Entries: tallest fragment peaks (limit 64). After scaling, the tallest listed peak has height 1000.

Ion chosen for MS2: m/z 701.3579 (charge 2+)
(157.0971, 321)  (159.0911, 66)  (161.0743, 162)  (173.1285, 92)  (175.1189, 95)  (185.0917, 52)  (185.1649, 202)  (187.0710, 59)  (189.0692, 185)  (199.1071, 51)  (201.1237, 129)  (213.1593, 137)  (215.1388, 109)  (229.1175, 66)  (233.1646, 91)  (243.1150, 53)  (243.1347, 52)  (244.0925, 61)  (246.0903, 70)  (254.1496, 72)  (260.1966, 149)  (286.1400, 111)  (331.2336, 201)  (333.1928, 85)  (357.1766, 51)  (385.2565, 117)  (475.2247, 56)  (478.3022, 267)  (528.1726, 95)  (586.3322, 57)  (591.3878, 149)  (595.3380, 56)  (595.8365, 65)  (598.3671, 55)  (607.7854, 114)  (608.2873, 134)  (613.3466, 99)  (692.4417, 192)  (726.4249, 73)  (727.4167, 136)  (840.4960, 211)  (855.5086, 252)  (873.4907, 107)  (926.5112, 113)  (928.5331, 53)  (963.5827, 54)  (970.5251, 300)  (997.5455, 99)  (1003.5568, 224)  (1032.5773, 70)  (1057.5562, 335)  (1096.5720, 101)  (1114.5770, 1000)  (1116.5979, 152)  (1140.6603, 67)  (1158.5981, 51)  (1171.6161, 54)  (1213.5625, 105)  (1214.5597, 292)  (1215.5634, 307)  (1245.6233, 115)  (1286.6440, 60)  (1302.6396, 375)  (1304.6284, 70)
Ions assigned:
- 260.1966: y2 +LK
- 331.2336: y3 +A
- 478.3022: y4 +F
- 591.3878: y5 +L
- 970.5251: y8 +DYT
- 1057.5562: y9 +S
- 1114.5770: y10 +G
- 1245.6233: y11 +M
- 1302.6396: y12 +G
- 157.0971: b2 +VG
- 1096.5720: y10-H2O
- 161.0743: GM-CO internal
- 189.0692: GM internal
- 215.1388: TL internal
- 246.0903: GMG internal
Putative peptide: VGMGSDYTLFALK (near certain, 99%)
Precursor mass error: +0.2 ppm | Backbone bonds with an ion: 9 of 12 | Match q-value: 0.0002 | Protein: Large ribosomal subunit protein bL27 (rpmA, O67650) | Residues: 51-63 | Taxon: Aquifex aeolicus | Neutral mass: 1400.701 Da

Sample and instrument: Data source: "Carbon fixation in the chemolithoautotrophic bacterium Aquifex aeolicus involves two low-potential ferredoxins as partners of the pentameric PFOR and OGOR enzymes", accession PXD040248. The sample under study is from Aquifex aeolicus. Recorded for this sample: strain: VF5; material: cells; medium: SME mineral medium with thiosulfate under H2/CO2; time: late exponential phase; extract: total protein extract (5% SDS), S-Trap digestion. Proteins were proteolysed with trypsin. The instrument was Q Exactive, and the fragmentation method was HCD.